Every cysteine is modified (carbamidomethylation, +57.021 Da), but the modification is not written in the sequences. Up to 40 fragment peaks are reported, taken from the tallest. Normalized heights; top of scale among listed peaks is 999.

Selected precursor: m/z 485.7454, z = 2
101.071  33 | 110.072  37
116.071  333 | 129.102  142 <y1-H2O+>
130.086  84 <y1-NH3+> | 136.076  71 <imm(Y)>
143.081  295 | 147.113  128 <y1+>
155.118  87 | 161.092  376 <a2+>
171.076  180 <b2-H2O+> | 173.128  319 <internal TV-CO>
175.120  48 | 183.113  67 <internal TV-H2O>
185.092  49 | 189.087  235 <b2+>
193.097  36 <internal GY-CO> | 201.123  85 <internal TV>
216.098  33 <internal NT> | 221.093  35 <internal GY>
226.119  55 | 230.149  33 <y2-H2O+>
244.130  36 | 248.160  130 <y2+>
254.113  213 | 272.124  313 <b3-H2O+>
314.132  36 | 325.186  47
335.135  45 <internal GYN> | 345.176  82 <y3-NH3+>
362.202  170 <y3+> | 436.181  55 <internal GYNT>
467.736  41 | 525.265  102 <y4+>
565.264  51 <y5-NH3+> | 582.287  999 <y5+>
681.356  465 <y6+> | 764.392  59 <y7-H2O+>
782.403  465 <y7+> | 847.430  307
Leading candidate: STTVGYNTK
Confidence: 99%
PTMs: none
Elemental formula: C41H67N11O16
Error: -0.5 ppm
Explained intensity: 75%
Bond coverage: 7 of 8
Source protein: Myosin-binding protein H (mybphb, A6H8Q3)
Location: 439-447
Taxon: Danio rerio
Neutral mass: 969.476 Da

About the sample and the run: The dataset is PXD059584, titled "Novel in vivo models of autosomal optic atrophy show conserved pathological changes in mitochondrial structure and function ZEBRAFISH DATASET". The sample material stems from Danio rerio. Experimental condition: material: larval heads. Proteolysis was carried out with trypsin. Instrument used: Q Exactive. Fragment peaks have been charge-reduced to 1+ wherever their charge could be determined.